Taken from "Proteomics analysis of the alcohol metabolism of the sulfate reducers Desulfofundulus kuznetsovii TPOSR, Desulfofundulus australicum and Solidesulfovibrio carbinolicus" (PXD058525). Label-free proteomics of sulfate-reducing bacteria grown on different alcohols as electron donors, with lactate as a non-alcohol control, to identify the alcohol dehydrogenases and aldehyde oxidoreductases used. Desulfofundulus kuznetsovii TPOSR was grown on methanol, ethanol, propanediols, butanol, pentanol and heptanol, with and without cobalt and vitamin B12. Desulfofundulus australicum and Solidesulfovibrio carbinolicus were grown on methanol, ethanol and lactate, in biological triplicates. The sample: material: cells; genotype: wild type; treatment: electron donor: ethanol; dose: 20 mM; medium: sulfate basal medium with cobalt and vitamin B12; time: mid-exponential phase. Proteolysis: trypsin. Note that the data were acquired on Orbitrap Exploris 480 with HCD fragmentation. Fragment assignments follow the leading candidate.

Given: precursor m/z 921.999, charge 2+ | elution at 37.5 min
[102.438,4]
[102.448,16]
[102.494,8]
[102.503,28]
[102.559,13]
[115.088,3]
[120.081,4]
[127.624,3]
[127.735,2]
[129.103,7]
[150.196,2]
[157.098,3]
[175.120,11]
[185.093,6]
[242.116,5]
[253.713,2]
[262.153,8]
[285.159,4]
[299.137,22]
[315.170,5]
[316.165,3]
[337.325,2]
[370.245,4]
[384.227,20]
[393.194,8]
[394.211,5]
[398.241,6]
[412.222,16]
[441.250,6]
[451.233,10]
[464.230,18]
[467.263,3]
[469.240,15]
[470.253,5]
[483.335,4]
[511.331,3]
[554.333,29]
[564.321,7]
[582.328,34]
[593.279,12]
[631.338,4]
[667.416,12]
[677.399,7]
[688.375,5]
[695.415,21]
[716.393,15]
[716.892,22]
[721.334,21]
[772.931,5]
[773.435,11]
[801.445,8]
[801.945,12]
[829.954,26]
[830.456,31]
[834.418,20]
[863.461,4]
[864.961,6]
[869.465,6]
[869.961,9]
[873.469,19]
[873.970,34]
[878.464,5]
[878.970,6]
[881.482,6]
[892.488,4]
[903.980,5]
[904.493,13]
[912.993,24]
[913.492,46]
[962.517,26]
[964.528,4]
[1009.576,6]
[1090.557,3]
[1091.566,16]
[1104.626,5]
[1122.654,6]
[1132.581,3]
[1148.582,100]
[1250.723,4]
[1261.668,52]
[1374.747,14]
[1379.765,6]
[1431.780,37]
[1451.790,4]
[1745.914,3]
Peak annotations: 1148.582 (y(10)), 1261.668 (y(11)), 913.492 (parent-NH3^2+), 1431.780 (y(13)), 582.328 (b(7)), 873.970 (y(17)^2+ iso1), 830.456 (y(16)^2+ iso1), 554.333 (a(7)), 829.954 (y(16)^2+), 962.517 (y(8)), 912.993 (parent-H2O^2+), 716.892 (b(15)-H2O^2+), 299.137 (b(4)), 721.334 (y(6)), 695.415 (b(8)), 834.418 (y(7)), 384.227 (a(5)), 873.469 (y(17)^2+), 464.230 (y(4)), 1091.566 (y(9)), 412.222 (b(5)), 469.240 (b(6)), 716.393 (y(13)^2+), 1374.747 (y(12)), 667.416 (a(8)), 593.279 (y(5)), 801.945 (y(15)^2+ iso1), 175.120 (y(1)), 451.233 (b(6)-H2O), 262.153 (y(2)), 393.194 (y(3)), 801.445 (y(15)^2+), 564.321 (b(7)-H2O), 677.399 (b(8)-H2O), 441.250 (a(6)), 1379.765 (b(14)), 1009.576 (b(11)), 1122.654 (b(12)), 881.482 (b(10)), 864.961 (y(17)-NH3^2+), 185.093 (b(2)), 394.211 (b(5)-H2O), 315.170 (int(GEK)), 772.931 (y(14)^2+), 242.116 (b(3)), 370.245 (int(KLQ)), 863.461 (b(10)-H2O), 285.159 (int(GGLG)), 1250.723 (b(13)), 631.338 (y(11)^2+), 157.098 (a(2))
Putative peptide: PSGGLGLLGEKLQEAMSR
Match confidence: 99%
Mods: none
Elemental formula: C78H135N23O26S
Monoisotopic mass: 1841.9669 Da
Intensity explained: 81%
Backbone bonds with an ion: 17 of 17
Source protein: 30S ribosomal protein S1 (C3Y92_12240, A0A4P6HRL5)
Protein positions: 472-489
Precursor neutral mass: 1841.983 Da
Order not fixed by the main ion series: none